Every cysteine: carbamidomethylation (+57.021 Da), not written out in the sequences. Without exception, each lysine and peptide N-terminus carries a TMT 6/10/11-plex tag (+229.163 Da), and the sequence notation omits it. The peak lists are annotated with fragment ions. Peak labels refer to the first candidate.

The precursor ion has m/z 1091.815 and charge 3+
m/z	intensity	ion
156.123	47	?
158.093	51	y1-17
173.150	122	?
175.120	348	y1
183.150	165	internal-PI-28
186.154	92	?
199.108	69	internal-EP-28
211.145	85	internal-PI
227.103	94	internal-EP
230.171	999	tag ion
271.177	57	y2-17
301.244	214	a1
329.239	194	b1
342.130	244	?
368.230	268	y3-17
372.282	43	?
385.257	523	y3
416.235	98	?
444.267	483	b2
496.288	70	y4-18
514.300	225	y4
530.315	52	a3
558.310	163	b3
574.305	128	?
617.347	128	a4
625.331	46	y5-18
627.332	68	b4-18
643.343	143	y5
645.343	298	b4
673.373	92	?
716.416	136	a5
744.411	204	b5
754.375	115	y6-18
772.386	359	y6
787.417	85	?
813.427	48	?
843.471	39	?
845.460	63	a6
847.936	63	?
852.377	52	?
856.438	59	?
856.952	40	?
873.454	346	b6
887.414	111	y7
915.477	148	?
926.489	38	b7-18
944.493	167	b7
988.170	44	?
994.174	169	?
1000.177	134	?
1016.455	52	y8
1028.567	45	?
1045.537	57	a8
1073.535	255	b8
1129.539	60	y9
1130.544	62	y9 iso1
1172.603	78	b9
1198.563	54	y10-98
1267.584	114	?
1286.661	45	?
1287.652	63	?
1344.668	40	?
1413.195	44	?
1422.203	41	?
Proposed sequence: VDNSVEAEVNS[+79.9663]KS[+79.9663]S[+79.9663]LEDEEEPIR
How sure: 0.99
Molecular formula: C121[13C]8H214N31[15N]2O59P3
Monoisotopic mass: 3272.4182 Da
Intensity explained: 76%
Backbone bonds with an ion: 17 of 22
Source protein: G-protein coupled receptor-associated sorting protein 1 (Gprasp1, Q5U4C1)
Position in protein: 616-638
Species: Mus musculus
Neutral mass: 3272.423 Da

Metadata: Sample from Mus musculus. Sample details: strain: C57BL/6J; material: pancreatic islets.